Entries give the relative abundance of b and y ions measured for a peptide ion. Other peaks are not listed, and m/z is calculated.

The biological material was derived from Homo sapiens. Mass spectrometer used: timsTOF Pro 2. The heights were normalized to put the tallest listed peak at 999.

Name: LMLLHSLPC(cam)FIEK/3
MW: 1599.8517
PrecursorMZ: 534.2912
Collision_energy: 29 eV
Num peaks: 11
276.155 999 y(2)+
397.199 432 y(6)++
536.308 271 y(4)+
608.359 542 b(5)+
622.329 654 y(10)++
744.391 370 y(12)++
793.391 456 y(6)+
906.475 629 y(7)+
993.507 123 y(8)+
1130.566 148 y(9)+
1243.650 814 y(10)+

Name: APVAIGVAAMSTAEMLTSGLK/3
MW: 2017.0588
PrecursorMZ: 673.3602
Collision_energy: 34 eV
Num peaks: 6
339.203 999 b(4)+
404.250 135 y(4)+
608.377 729 b(7)+
618.382 297 y(6)+
750.451 972 b(9)+
878.465 135 y(8)+

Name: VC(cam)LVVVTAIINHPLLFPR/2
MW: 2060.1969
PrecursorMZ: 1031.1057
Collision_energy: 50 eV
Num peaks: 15
373.190 666 b(3)+
419.240 278 y(3)+
472.259 194 b(4)+
532.324 527 y(4)+
571.327 624 b(5)+
645.408 999 y(5)+
670.396 333 b(6)+
771.443 333 b(7)+
842.480 805 b(8)+
879.520 416 y(7)+
955.565 305 b(9)+
993.563 541 y(8)+
1068.649 361 b(10)+
1219.731 611 y(10)+
1589.953 291 y(14)+

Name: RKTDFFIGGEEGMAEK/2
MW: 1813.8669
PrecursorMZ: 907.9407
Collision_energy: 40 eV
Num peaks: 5
478.233 323 y(4)+
501.278 764 b(4)+
664.297 617 y(6)+
907.383 999 y(9)+
1020.467 676 y(10)+

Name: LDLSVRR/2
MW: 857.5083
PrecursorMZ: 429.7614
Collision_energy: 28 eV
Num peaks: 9
229.118 984 b(2)+
331.220 898 y(2)+
342.202 145 b(3)+
429.234 174 b(4)+
430.288 622 y(3)+
517.320 999 y(4)+
630.405 753 y(5)+
684.404 463 b(6)+
745.432 333 y(6)+